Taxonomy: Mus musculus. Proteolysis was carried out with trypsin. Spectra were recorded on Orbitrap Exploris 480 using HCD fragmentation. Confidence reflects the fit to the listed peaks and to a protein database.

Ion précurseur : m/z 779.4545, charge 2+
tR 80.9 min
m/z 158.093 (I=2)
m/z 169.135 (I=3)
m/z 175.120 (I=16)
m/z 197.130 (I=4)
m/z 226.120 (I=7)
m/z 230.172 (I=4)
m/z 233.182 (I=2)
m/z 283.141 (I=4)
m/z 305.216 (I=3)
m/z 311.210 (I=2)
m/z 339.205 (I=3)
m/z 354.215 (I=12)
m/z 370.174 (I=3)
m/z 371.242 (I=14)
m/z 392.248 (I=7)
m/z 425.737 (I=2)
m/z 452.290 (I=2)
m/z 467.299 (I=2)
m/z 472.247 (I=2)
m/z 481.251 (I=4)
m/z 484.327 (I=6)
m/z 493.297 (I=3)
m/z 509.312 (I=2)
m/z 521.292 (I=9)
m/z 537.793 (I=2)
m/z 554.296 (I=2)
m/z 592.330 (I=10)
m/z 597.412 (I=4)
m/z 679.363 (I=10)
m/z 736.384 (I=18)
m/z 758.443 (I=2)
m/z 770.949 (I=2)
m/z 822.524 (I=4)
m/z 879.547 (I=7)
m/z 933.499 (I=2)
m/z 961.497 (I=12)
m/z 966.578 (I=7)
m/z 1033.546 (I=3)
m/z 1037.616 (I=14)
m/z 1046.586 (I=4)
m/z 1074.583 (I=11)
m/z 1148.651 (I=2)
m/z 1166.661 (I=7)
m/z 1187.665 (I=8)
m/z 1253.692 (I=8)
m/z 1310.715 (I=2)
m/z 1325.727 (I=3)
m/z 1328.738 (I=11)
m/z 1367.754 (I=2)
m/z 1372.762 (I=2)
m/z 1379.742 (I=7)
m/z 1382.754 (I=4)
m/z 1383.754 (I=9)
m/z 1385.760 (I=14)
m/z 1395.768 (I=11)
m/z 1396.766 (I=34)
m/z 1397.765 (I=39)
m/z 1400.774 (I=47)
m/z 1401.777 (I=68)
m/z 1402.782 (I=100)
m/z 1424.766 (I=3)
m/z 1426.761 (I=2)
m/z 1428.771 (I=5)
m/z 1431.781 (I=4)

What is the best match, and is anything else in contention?
[+304.2071]-SEASGPQLLPVR
Conf.: very strong
Next best: none

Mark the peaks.
mz,ion
158.093,y1-NH3
175.120,y1
283.141,int GPQ
305.216,whole tag
339.205,int PQL
354.215,y3-NH3
370.174,int SGPQ
371.242,y3
392.248,b1
452.290,int PQLL
467.299,y4-NH3
484.327,y4
493.297,a2
521.292,b2
592.330,b3
597.412,y5
679.363,b4
736.384,b5
822.524,y7
879.547,y8
933.499,a7
961.497,b7
966.578,y9
1037.616,y10
1046.586,a8
1074.583,b8
1148.651,y11-H2O
1166.661,y11
1187.665,b9